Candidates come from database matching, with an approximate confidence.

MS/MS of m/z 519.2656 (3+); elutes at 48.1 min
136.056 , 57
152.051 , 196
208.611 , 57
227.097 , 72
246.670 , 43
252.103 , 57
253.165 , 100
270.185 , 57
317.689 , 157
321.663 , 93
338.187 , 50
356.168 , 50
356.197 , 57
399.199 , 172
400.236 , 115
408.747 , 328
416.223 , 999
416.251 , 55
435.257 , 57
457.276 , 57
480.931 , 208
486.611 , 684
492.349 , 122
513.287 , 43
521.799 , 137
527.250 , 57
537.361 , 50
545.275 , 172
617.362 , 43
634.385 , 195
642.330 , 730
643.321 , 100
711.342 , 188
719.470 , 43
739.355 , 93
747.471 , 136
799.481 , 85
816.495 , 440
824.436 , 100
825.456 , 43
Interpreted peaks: 416.223 (y_4) | 545.275 (y_5) | 642.330 (y_6) | 321.663 (y_6++) | 634.385 (b_5) | 317.689 (b_5++) | 747.471 (b_6) | 399.199 (y_4-NH3) | 527.250 (y_5-H2O) | 711.342 (y_7-H3PO4) | 356.168 (y_7-H3PO4++) | 824.436 (y_8-H3PO4) | 253.165 (b_2-NH3) | 617.362 (b_5-NH3) | 816.495 (b_7-H3PO4) | 408.747 (b_7-H3PO4++) | 457.276 (b_8-H3PO4++) | 521.799 (b_9-H3PO4++) | 719.470 (a_6) | 486.611 (p-H3PO4+++)
Candidate: LRLHNLS[Phospho]PEPGSR 90%
Modifications: phosphorylation on S7
Calculated mass: 1554.7668 Da
Explained intensity: 75%
Bonds covered: 5 of 12
Source protein: Large ribosomal subunit protein uL15/eL18 domain-containing protein (CHLRE_14g612450v5, A0A2K3CXF2)

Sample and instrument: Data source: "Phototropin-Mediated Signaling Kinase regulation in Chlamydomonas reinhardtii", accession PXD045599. The sample was obtained from Chlamydomonas reinhardtii. Phosphoproteomics of Chlamydomonas reinhardtii wild type and phototropin mutant cells to find kinases in the phototropin signaling pathway. Cells were dark acclimated and then exposed to blue light. Enzyme: trypsin. Analysis was carried out on TripleTOF 5600.